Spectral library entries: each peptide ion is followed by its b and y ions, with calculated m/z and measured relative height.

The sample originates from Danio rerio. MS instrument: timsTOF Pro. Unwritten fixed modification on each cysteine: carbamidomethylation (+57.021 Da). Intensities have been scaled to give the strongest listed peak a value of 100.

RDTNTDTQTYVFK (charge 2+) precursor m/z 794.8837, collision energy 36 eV
294.181 41 y(2)
373.183 19 b(3)
393.250 72 y(3)
487.226 78 b(4)
556.313 100 y(4)
657.361 69 y(5)
703.301 100 b(6)
785.419 89 y(6)
804.348 48 b(7)
886.467 74 y(7)
932.407 85 b(8)
1033.454 61 b(9)
1102.542 19 y(9)
1196.518 46 b(10)
1295.586 89 b(11)

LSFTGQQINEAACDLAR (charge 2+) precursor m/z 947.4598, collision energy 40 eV
201.123 30 b(2)
246.156 4 y(2)
348.192 36 b(3)
359.240 42 y(3)
449.239 48 b(4)
474.267 21 y(4)
506.261 16 b(5)
634.298 100 y(5)
634.320 36 b(6)
705.335 97 y(6)
762.378 71 b(7)
776.372 86 y(7)
875.462 70 b(8)
905.415 32 y(8)
989.505 14 b(9)
1019.457 83 y(9)
1118.548 19 b(10)
1132.542 55 y(10)
1189.585 4 b(11)
1260.600 24 y(11)
1260.622 28 b(12)
1388.659 4 y(12)
1445.680 17 y(13)
1546.728 15 y(14)

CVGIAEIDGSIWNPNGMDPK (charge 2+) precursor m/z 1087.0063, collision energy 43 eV
244.166 26 y(2)
260.106 9 b(2)
317.128 100 b(3)
359.193 48 y(3)
430.212 27 b(4)
490.233 34 y(4)
501.249 24 b(5)
547.254 44 y(5)
630.292 32 b(6)
661.297 23 y(6)
743.376 31 b(7)
758.350 34 y(7)
858.403 61 b(8)
872.393 22 y(8)
1258.589 33 y(11)
1315.610 9 y(12)

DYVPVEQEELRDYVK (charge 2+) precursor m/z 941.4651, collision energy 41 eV
246.181 65 y(2)
279.098 100 b(2)
378.166 35 b(3)
409.245 47 y(3)
475.219 43 b(4)
524.271 27 y(4)
574.287 24 b(5)
680.373 30 y(5)
793.457 35 y(6)
831.388 44 b(7)
922.499 43 y(7)
960.431 20 b(8)
1051.542 11 y(8)
1179.600 26 y(9)
1308.643 58 y(10)
1504.764 10 y(12)

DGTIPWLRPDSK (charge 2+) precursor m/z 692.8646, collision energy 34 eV
387.187 100 b(4)
484.240 71 b(5)
602.326 29 y(5)
715.410 51 y(6)
783.404 88 b(7)
901.489 22 y(7)
939.505 83 b(8)
998.542 24 y(8)
1111.626 90 y(9)

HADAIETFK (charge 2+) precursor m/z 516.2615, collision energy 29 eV
294.181 100 y(2)
395.167 81 b(4)
395.229 89 y(3)
508.251 54 b(5)
524.271 56 y(4)
637.294 74 b(6)
708.393 57 y(6)
738.342 78 b(7)
823.420 86 y(7)
894.457 60 y(8)

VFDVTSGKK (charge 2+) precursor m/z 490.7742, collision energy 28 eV
247.144 61 b(2)
275.208 19 y(2)
332.229 15 y(3)
362.171 32 b(3)
419.261 53 y(4)
520.309 83 y(5)
619.377 29 y(6)
734.404 100 y(7)
834.436 14 b(8)
881.473 64 y(8)

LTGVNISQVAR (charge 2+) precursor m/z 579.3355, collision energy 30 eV
215.139 16 b(2)
246.156 12 y(2)
272.160 10 b(3)
345.224 24 y(3)
371.229 3 b(4)
473.283 31 y(4)
485.272 39 b(5)
560.315 100 y(5)
598.356 7 b(6)
673.399 29 y(6)
685.388 4 b(7)
787.442 62 y(7)
813.446 10 b(8)
886.510 22 y(8)
912.515 23 b(9)
943.532 42 y(9)
1044.580 15 y(10)

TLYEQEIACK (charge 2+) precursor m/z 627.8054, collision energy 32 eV
378.181 80 y(3)
378.202 46 b(3)
491.265 88 y(4)
507.245 44 b(4)
620.307 84 y(5)
635.304 48 b(5)
748.366 100 y(6)
877.408 54 y(7)
877.430 48 b(7)
1040.472 52 y(8)

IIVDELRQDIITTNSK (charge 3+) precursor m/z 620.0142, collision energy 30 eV
227.175 85 b(2)
326.244 19 b(3)
348.188 23 y(3)
441.271 17 b(4)
449.235 30 y(4)
541.796 44 b(9)++
550.283 8 y(5)
570.313 33 b(5)
588.323 100 y(10)++
598.338 37 b(10)++
644.865 46 y(11)++
663.367 8 y(6)
709.386 36 y(12)++
766.899 20 y(13)++
776.451 42 y(7)
816.434 99 y(14)++
872.976 59 y(15)++
967.557 19 b(8)
1019.537 9 y(9)
1082.584 10 b(9)
1195.668 9 b(10)

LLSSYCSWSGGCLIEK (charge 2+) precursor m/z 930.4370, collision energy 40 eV
276.155 48 y(2)
314.207 73 b(3)
389.239 40 y(3)
401.239 32 b(4)
502.324 51 y(4)
564.303 44 b(5)
662.354 19 y(5)
719.376 36 y(6)
724.333 38 b(6)
776.397 63 y(7)
811.365 44 b(7)
863.429 100 y(8)
997.445 31 b(8)
1049.508 11 y(9)
1084.477 52 b(9)
1136.541 35 y(10)
1141.498 10 b(10)
1198.520 47 b(11)
1296.571 32 y(11)
1358.550 21 b(12)
1459.634 12 y(12)
1633.698 11 y(14)

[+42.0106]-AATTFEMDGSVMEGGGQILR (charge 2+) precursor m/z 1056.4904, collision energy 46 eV
286.140 27 b(3)
288.203 17 y(2)
387.187 72 b(4)
401.287 66 y(3)
529.346 34 y(4)
534.256 47 b(5)
586.367 35 y(5)
643.389 33 y(6)
663.298 100 b(6)
700.410 80 y(7)
794.339 35 b(7)
829.453 48 y(8)
909.366 22 b(8)
960.493 80 y(9)
966.387 53 b(9)
1053.419 5 b(10)
1059.562 27 y(10)
1146.594 20 y(11)
1152.488 13 b(11)
1203.615 23 y(12)
1283.528 20 b(12)
1318.642 18 y(13)
1449.682 6 y(14)
1578.725 18 y(15)

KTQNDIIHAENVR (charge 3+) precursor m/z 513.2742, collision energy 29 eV
274.187 12 y(2)
294.143 15 b(5)++
358.208 10 b(3)
363.188 48 y(6)++
388.230 23 y(3)
419.730 10 y(7)++
472.251 10 b(4)
475.756 15 b(8)++
476.272 14 y(8)++
511.275 15 b(9)++
517.273 44 y(4)
533.786 3 y(9)++
587.278 18 b(5)
588.310 100 y(5)
590.807 12 y(10)++
632.818 9 b(11)++
654.836 18 y(11)++
682.352 10 b(12)++
700.362 12 b(6)
705.360 19 y(12)++
725.369 32 y(6)
813.446 10 b(7)
838.453 12 y(7)
950.505 4 b(8)
951.537 8 y(8)
1066.564 8 y(9)
1180.607 5 y(10)

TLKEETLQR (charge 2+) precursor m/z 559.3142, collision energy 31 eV
303.178 54 y(2)
343.234 45 b(3)
416.262 36 y(3)
472.277 12 b(4)
517.309 80 y(4)
601.319 49 b(5)
646.352 100 y(5)
775.394 49 y(6)
903.489 26 y(7)